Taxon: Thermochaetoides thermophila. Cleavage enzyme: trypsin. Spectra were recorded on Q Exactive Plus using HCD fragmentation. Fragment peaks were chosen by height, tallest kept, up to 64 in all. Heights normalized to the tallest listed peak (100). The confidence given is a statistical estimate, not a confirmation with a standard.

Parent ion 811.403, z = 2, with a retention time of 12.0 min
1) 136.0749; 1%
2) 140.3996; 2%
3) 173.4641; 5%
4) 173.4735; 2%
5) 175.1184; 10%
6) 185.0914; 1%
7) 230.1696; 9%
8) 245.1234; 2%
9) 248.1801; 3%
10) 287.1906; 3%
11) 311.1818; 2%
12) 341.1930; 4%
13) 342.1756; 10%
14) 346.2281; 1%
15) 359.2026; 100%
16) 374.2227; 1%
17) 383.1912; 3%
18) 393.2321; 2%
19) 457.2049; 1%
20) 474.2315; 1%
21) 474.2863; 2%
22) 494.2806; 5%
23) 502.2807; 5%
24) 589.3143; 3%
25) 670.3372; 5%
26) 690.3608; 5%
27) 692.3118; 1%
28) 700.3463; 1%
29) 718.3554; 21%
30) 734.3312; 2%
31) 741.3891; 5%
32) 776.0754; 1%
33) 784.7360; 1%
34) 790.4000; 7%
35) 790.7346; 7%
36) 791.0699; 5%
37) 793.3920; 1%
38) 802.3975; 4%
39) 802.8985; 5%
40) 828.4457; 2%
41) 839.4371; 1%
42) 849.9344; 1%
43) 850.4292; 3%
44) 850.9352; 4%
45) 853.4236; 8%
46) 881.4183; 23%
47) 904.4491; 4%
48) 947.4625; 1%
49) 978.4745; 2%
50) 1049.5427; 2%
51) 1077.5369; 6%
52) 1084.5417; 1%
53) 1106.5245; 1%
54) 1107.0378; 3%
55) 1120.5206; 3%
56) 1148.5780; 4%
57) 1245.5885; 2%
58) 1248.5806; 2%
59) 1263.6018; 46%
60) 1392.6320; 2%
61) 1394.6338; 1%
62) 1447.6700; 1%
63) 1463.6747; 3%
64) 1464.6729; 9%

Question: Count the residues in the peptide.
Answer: 13 residues long.

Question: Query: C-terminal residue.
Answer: R, that is, arginine.

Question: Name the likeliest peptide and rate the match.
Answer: [+229.1629]-GSQSEYPVADPSR (0.99)

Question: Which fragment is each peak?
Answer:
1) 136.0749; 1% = immonium Y
2) 140.3996; 2% = ?
3) 173.4641; 5% = ?
4) 173.4735; 2% = ?
5) 175.1184; 10% = y1
6) 185.0914; 1% = int. PS
7) 230.1696; 9% = tag ion
8) 245.1234; 2% = y2-NH3
9) 248.1801; 3% = ?
10) 287.1906; 3% = b1
11) 311.1818; 2% = ?
12) 341.1930; 4% = y3-H2O
13) 342.1756; 10% = y3-NH3
14) 346.2281; 1% = a2
15) 359.2026; 100% = y3
16) 374.2227; 1% = b2
17) 383.1912; 3% = int. PVAD
18) 393.2321; 2% = ?
19) 457.2049; 1% = y4-NH3
20) 474.2315; 1% = y4
21) 474.2863; 2% = a3
22) 494.2806; 5% = ?
23) 502.2807; 5% = b3
24) 589.3143; 3% = b4
25) 670.3372; 5% = ?
26) 690.3608; 5% = a5
27) 692.3118; 1% = ?
28) 700.3463; 1% = b5-H2O
29) 718.3554; 21% = b5
30) 734.3312; 2% = ?
31) 741.3891; 5% = y7
32) 776.0754; 1% = ?
33) 784.7360; 1% = ?
34) 790.4000; 7% = ?
35) 790.7346; 7% = ?
36) 791.0699; 5% = ?
37) 793.3920; 1% = ?
38) 802.3975; 4% = precursor-H2O^2
39) 802.8985; 5% = precursor-H2O^2 M+1
40) 828.4457; 2% = ?
41) 839.4371; 1% = ?
42) 849.9344; 1% = ?
43) 850.4292; 3% = ?
44) 850.9352; 4% = ?
45) 853.4236; 8% = a6
46) 881.4183; 23% = b6
47) 904.4491; 4% = y8
48) 947.4625; 1% = ?
49) 978.4745; 2% = b7
50) 1049.5427; 2% = a8
51) 1077.5369; 6% = b8
52) 1084.5417; 1% = ?
53) 1106.5245; 1% = ?
54) 1107.0378; 3% = ?
55) 1120.5206; 3% = y10
56) 1148.5780; 4% = b9
57) 1245.5885; 2% = b10-H2O
58) 1248.5806; 2% = y11
59) 1263.6018; 46% = b10
60) 1392.6320; 2% = ?
61) 1394.6338; 1% = ?
62) 1447.6700; 1% = ?
63) 1463.6747; 3% = ?
64) 1464.6729; 9% = ?

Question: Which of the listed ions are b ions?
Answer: b1, b2, b3, b4, b5, b6, b7, b8, b9 and b10.

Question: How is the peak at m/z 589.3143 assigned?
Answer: Identity of m/z 589.3143: b4 - the first 4 residues (GSQS), charge 1+.